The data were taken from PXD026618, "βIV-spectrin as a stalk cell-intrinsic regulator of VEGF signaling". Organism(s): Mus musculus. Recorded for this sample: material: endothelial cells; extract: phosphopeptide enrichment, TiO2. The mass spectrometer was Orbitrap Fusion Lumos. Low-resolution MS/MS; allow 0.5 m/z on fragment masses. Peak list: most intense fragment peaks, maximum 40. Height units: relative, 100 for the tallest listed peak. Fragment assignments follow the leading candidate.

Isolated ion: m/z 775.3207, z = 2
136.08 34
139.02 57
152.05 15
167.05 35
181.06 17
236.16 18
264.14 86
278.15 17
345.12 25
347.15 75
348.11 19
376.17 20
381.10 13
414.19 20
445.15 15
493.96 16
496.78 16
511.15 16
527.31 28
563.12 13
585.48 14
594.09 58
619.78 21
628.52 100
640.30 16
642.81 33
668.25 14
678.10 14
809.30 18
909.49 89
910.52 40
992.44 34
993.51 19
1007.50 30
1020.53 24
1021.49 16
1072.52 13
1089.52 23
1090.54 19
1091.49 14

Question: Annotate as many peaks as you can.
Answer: y3 +PTK (345.12), y7 (809.30), y9 +PT (1007.50), y4-H3PO4 (414.19), y5-H3PO4 (527.31), y9-H3PO4 (909.49), y12-H3PO4^2 (642.81), b2-H3PO4 (167.05), b3-H3PO4 (264.14), b4-H3PO4 (445.15), b9-H2O (1020.53), y6-H3PO4 or b5 (640.30), b9-H2O+i (1021.49)

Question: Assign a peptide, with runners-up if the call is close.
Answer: S(ph)PPT(ph)PTALLS(ph)PTK
Est. probability: 95%

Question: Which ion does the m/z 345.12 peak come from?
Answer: You are looking at y3 at m/z 345.12, which corresponds to the last 3 residues (PTK), charge 1+.

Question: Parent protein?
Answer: Palladin (Palld, Q9ET54), residues 639 to 651.

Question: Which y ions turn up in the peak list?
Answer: y3, y7 and y9.